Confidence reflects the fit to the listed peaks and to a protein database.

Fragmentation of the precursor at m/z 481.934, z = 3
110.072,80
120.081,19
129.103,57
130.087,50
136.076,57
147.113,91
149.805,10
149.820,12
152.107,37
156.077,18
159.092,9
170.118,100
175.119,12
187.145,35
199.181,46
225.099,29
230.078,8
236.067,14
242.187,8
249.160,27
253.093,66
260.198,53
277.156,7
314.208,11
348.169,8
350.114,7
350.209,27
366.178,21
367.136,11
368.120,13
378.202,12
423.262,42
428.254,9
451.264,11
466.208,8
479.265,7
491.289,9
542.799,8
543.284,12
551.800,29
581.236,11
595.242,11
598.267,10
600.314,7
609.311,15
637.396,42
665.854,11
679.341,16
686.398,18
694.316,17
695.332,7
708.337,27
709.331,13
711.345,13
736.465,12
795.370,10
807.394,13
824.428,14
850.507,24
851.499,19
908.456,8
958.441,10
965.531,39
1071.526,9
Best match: LLDHDNVK[hydroxyisobutyryl]YLK [0.90]
Mods: hydroxyisobutyrylation on K8; Monoisotopic mass: 1442.7769 Da; Bonds covered: 10 of 10; From protein: Ganglioside-induced differentiation-associated protein 1 (Gdap1, O88741); Organism: Mus musculus; Order not shown by the fragments: none
Explained peaks:
110.072,80 (imm H)
120.081,19 (none)
129.103,57 (y1-18)
130.087,50 (y1-17)
136.076,57 (imm Y)
147.113,91 (y1)
149.805,10 (none)
149.820,12 (none)
152.107,37 (none)
156.077,18 (none)
159.092,9 (none)
170.118,100 (none)
175.119,12 (none)
187.145,35 (none)
199.181,46 (a2)
225.099,29 (internal DH-28)
230.078,8 (internal DN)
236.067,14 (none)
242.187,8 (y2-18)
249.160,27 (internal YL-28)
253.093,66 (internal DH)
260.198,53 (y2)
277.156,7 (internal YL)
314.208,11 (a3)
348.169,8 (none)
350.114,7 (none)
350.209,27 (internal K[hydroxyisobutyryl]Y-28)
366.178,21 (internal LDH)
367.136,11 (internal HDN)
368.120,13 (internal DHD)
378.202,12 (internal K[hydroxyisobutyryl]Y)
423.262,42 (y3)
428.254,9 (internal NVK[hydroxyisobutyryl])
451.264,11 (none)
466.208,8 (internal HDNV)
479.265,7 (b4)
491.289,9 (internal K[hydroxyisobutyryl]YL)
542.799,8 (y8-18^2+)
543.284,12 (y8-17^2+)
551.800,29 (y8^2+)
581.236,11 (none)
595.242,11 (none)
598.267,10 (none)
600.314,7 (y9-18^2+)
609.311,15 (y9^2+)
637.396,42 (y4)
665.854,11 (y10^2+)
679.341,16 (none)
686.398,18 (none)
694.316,17 (none)
695.332,7 (none)
708.337,27 (b6)
709.331,13 (none)
711.345,13 (none)
736.465,12 (y5)
795.370,10 (none)
807.394,13 (b7)
824.428,14 (none)
850.507,24 (y6)
851.499,19 (none)
908.456,8 (none)
958.441,10 (none)
965.531,39 (y7)
1071.526,9 (none)

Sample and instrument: Origin (species): Mus musculus. The peptides come from proteins digested with trypsin. Instrument: Q Exactive Plus; fragmentation: HCD.